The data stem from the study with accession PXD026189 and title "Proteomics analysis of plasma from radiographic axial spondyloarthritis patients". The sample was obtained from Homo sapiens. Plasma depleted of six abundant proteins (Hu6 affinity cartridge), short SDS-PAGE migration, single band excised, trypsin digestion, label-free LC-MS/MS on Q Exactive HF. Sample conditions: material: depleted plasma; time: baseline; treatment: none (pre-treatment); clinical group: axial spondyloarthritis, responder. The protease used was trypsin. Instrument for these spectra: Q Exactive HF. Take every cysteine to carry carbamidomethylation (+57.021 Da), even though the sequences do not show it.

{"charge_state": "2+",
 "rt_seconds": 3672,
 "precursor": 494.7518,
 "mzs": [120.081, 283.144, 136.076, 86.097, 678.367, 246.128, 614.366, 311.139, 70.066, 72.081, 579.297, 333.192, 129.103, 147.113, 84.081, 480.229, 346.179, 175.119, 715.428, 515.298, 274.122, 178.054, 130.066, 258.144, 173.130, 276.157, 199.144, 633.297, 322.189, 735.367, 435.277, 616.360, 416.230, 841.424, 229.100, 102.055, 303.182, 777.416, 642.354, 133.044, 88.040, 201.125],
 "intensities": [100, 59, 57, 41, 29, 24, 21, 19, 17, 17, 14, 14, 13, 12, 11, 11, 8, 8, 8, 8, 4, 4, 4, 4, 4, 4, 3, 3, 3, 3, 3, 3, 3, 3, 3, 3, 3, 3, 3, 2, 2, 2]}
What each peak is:
147.113,y1 +K
333.192,y2 +W
480.229,y3 +M[Oxidation]
579.297,y4 +V
678.367,y5 +V
841.424,y6 +Y
311.139,b2 +FY
129.103,y1-18
416.230,y3-64
515.298,y4-64
614.366,y5-64
283.144,a2
199.144,int VV
346.179,int VVM[Oxidation]
72.081,immonium V
84.081,immonium K-17
120.081,immonium F
136.076,immonium Y
Peptide matches:
  FYVVM[Oxidation]WK: confident, 99%
Modified residues: oxidation on M5
Theoretical neutral mass: 987.4888 Da
Precursor mass error: +0.2 ppm
Cleavages seen: 6 of 6
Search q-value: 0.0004
Precursor neutral mass: 987.489 Da